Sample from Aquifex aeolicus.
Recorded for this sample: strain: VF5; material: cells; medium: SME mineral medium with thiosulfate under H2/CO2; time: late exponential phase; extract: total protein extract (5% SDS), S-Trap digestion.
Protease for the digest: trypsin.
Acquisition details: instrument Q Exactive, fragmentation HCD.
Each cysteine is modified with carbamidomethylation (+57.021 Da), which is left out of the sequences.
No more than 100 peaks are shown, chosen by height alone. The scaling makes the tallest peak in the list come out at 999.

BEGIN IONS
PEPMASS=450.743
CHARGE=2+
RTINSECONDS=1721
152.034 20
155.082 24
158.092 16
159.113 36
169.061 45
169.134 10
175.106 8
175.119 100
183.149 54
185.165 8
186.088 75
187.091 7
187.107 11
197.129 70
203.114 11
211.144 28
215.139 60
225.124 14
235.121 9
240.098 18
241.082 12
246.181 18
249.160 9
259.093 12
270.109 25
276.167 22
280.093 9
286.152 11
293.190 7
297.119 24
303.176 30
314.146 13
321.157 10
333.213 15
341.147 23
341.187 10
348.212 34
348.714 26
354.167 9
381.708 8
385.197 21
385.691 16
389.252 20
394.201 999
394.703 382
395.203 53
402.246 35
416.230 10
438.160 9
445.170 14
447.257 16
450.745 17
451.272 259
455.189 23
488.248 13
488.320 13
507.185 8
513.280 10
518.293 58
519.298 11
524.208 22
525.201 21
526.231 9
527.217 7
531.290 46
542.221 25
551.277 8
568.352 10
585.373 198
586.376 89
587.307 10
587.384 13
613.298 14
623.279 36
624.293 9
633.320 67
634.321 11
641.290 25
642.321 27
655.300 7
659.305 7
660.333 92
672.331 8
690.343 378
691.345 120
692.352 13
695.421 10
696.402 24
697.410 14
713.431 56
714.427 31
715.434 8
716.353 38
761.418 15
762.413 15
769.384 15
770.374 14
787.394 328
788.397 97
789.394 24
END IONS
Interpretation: IPGDANSVK
Confidence in the match: firm, 99%
Could also be: none found
Modified residues: none; Chemical formula: C38H65N11O14; Explained intensity: 62%; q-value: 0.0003; Observed mass: 899.471 Da; Specificity: one end was not made by the enzyme
Peak identities:
mz,ion
394.201,y8++
394.703,y8++ M+1
690.343,y7+
787.394,y8+
691.345,y7+ M+1
788.397,y8+ M+1
186.088,int(AN)
633.320,y6+
518.293,y5+
183.149,a2+
395.203,y8++ M+2
159.113,int(SV-CO)
211.144,b2+
542.221,int(PGDANS)
270.109,int(PGD)
789.394,y8+ M+2
155.082,int(PG)
455.189,int(PGDAN)
341.147,int(PGDA)
385.197,y8-H2O++
246.181,y2+
450.745,precursor++
385.691,y8-NH3++
158.092,int(AN-CO)
447.257,y4+
769.384,y8-H2O+
333.213,y3+
770.374,y8-NH3+
692.352,y7+ M+2
519.298,y5+ M+1
187.107,int(SV)
634.321,y6+ M+1
672.331,y7-H2O+
655.300,b7+
187.091,int(AN) M+1